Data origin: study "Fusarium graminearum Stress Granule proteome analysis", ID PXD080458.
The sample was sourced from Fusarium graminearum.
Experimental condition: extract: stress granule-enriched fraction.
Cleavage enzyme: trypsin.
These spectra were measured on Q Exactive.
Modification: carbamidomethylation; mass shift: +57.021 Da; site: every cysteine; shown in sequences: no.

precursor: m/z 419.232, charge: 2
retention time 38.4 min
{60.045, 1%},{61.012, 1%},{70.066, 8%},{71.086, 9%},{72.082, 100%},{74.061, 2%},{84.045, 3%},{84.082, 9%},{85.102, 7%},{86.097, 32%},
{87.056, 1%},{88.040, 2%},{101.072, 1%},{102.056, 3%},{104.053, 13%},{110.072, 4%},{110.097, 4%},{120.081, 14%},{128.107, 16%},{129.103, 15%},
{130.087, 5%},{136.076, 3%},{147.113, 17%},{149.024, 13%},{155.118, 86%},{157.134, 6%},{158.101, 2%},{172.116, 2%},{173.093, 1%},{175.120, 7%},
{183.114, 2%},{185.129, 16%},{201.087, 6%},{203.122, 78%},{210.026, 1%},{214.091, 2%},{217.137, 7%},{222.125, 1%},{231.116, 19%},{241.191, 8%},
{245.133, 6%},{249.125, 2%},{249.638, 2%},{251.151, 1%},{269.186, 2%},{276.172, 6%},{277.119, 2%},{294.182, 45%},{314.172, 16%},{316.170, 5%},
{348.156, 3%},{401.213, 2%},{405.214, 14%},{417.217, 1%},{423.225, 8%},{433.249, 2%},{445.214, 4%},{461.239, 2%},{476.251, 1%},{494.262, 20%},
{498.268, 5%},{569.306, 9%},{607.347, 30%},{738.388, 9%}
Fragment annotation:
y1 +K	147.113
y2 +F	294.182
y3 +E	423.225
y4 +A	494.262
y5 +L	607.347
y6 +M	738.388
b2 +VM	231.116
y1-H2O	129.103
y1-NH3	130.087
y2-H2O	276.172
y3-H2O	405.214
y4-H2O	476.251
a2	203.122
int(LA-CO)	157.134
int(AE-CO)	173.093
int(LA)	185.129
int(AE)	201.087
int(ML-CO)	217.137
int(ML)	245.133
int(EF-CO)	249.125
int(EF)	277.119
int(LAE)	314.172
int(MLA)	316.170
int(AEF)	348.156
int(MLAE)	445.214
int(LAEF)	461.239
immonium V	72.082
immonium E-H2O	84.045
immonium K-NH3	84.082
immonium L/I	86.097
immonium E	102.056
immonium M	104.053
immonium F	120.081
Top hit: VMLAEFK
Conf.: 99%
Lower-ranked matches: none close
Mods: none
Chemical formula: C39H64N8O10S
Calculated monoisotopic mass: 836.4466 Da
Bond coverage: 6 of 6
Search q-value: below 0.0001
Measured neutral mass: 836.449 Da
Order taken from the database: none